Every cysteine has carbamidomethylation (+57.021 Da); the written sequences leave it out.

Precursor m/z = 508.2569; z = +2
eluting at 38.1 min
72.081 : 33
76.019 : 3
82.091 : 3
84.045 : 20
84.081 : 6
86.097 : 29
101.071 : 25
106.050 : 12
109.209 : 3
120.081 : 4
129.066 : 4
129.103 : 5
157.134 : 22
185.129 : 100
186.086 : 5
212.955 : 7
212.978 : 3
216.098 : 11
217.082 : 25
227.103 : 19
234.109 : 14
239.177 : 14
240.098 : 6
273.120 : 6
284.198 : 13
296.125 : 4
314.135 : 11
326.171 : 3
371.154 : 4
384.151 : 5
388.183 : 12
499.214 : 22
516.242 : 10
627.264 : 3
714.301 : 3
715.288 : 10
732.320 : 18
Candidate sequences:
  IAVPESGQQS, probability 0.90
Theoretical neutral mass: 1014.4982 Da | Measured neutral mass: 1014.499 Da | Order not shown by the fragments: I1-A2, P4-Q8
Fragment annotation: b2 (185.129), immonium V (72.081), immonium L/I (86.097), immonium Q (101.071), y2-NH3 (217.082), internal-PESGQ (499.214), a2 (157.134), immonium E-H2O (84.045), internal-PE (227.103), y7 (732.320), y2 (234.109), b3 (284.198), y1 (106.050), internal-PES (314.135), y2-H2O (216.098), y7-NH3 (715.288), internal-SGQ (273.120), internal-GQ (186.086), internal-PES-H2O (296.125), y7-H2O (714.301), internal-VPE (326.171)

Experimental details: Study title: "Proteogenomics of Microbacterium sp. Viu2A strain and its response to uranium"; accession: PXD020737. Sampled organism(s): Microbacterium sp. Peptides were generated by digestion with trypsin. Mass spectrometer used: Q Exactive HF.